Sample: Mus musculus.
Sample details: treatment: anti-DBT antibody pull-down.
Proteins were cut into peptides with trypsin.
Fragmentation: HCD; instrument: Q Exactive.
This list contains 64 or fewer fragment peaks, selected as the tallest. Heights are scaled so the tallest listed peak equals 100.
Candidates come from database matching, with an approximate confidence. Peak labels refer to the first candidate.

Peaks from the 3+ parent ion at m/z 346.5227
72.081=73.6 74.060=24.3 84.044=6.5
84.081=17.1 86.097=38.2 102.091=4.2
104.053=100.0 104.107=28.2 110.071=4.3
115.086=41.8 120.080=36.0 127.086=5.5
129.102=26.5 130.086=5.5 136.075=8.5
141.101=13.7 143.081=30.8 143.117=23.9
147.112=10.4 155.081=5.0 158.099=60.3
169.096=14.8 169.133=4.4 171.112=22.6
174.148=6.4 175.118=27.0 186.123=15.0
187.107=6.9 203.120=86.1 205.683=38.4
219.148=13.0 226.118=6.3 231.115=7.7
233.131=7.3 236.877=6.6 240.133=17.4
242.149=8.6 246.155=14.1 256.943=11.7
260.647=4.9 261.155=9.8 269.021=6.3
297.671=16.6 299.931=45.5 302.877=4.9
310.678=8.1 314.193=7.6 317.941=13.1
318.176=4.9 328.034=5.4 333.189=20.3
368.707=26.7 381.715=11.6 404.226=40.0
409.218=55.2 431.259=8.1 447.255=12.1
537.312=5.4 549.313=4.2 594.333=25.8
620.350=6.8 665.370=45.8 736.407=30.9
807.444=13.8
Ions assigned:
y1+: 175.118
y2+: 246.155
y3+: 409.218
y4+: 594.333
y4++: 297.671
y5+: 665.370
y5++: 333.189
y6+: 736.407
y6++: 368.707
y7+: 807.444
y7++: 404.226
b2+: 231.115
a2+: 203.120
int(AA-CO): 115.086
int(AA): 143.081
int(VA-CO): 143.117
int(VA): 171.112
int(VAA): 242.149
imm. V: 72.081
imm. M: 104.053
imm. Y: 136.075
Assignment: MVAAAK(cam)YAR (prob. 0.90)
Modified residues: carbamidomethylation on K6
Calculated monoisotopic mass: 1036.5488 Da
Intensity explained: 55%
Cleavages seen: 7 of 8
Protein match: ATP synthase F(1) complex subunit gamma, mitochondrial (Atp5f1c, Q91VR2)
Protein positions: 50-58
Protein's organism: Mus musculus